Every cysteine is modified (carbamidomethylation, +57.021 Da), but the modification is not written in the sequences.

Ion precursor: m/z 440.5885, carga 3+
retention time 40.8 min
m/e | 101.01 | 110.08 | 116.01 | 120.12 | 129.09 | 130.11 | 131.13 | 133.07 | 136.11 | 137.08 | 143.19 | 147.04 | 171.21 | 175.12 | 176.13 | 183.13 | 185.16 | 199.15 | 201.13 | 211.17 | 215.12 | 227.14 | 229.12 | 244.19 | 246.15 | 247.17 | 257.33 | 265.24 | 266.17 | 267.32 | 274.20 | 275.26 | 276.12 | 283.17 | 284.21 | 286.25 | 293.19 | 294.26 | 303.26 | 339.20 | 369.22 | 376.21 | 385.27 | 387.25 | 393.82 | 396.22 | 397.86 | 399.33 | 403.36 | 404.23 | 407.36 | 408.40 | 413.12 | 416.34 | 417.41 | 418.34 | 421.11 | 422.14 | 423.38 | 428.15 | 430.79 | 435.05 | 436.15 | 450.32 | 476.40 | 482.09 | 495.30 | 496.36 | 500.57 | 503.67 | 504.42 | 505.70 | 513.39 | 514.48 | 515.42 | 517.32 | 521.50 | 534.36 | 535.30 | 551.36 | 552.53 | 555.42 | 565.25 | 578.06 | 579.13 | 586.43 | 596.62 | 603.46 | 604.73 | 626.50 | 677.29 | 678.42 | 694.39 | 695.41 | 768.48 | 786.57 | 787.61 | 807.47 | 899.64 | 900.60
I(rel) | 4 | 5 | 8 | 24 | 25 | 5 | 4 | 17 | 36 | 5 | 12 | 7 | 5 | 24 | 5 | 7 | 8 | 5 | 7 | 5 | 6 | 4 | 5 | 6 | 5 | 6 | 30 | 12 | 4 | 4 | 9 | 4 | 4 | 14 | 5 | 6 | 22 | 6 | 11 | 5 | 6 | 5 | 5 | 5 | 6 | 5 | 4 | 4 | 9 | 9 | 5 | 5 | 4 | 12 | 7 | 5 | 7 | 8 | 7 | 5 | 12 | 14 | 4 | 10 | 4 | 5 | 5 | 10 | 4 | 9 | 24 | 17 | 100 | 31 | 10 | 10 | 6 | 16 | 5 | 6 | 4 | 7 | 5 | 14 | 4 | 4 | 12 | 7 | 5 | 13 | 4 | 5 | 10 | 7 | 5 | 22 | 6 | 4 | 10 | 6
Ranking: {"KYELCLPLKR": "99%"}
Mods: only the fixed ones; Molecular formula: C60H102N16O15S; Precursor mass error: +0.4 ppm; Intensity explained: 39%; Cleavages seen: 8 of 9; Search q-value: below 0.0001; Protein: Uncharacterized protein (TGME49_266630, A0A125YLZ6); Location: 312-321; Species: Toxoplasma gondii; Observed mass: 1318.744 Da; Stretches of unproven order: Y2-E3
Matched peaks: 136.11 = imm(Y), 175.12 = y1, 274.20 = b2-H2O, 286.25 = y2-NH3, 303.26 = y2, 393.82 = y6++, 399.33 = y3-NH3, 416.34 = y3, 450.32 = y7++, 496.36 = y4-NH3, 513.39 = y4, 514.48 = y4 isotope, 517.32 = b4-NH3, 534.36 = b4, 535.30 = b4 isotope, 596.62 = y9++, 626.50 = y5, 694.39 = b5, 786.57 = y6, 787.61 = y6 isotope, 807.47 = b6, 899.64 = y7, 900.60 = y7 isotope

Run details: The analysed material came from Toxoplasma gondii. The enzyme used for digestion was trypsin. The peptides were measured on Orbitrap Eclipse. Expect fragment mass errors of up to 0.5 m/z.